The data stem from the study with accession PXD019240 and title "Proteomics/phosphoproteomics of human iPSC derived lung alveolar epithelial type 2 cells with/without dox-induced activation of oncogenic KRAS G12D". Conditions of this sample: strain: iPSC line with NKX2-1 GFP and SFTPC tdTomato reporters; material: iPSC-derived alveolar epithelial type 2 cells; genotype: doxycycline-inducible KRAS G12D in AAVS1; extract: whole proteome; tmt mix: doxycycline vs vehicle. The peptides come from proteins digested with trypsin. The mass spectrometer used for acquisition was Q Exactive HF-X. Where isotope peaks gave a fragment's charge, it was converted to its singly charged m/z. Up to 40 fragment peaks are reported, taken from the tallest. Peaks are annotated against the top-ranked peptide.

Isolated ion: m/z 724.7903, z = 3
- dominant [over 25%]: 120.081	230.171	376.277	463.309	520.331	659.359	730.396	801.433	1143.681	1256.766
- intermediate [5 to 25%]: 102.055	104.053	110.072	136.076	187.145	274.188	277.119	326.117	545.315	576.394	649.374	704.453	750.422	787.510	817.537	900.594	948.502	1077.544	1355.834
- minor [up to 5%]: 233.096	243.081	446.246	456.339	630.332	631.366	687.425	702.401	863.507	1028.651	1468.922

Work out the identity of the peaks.
y1 +K(tmt) = 376.277; y2 +S = 463.309; y3 +I = 576.394; y4 +Q = 704.453; y5 +L = 817.537; b3 +(tmt)-AK(tmt)E = 787.510; b4 +I = 900.594; b6 +GA = 1028.651; b7 +D = 1143.681; b8 +L = 1256.766; b9 +V = 1355.834; b10 +L = 1468.922; y4-NH3 = 687.425; imm(E) = 102.055; cleaved tag = 230.171

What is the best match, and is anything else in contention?
(tmt)-AK(tmt)EIGADLVLQISK(tmt)
Confidence in the match: almost certain, 99%

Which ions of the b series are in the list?
b3, b4, b6, b7, b8, b9 and b10.

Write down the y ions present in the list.
y1, y2, y3, y4 and y5.

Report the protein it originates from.
Sorbitol dehydrogenase (SORD, Q00796), residues 213 to 226.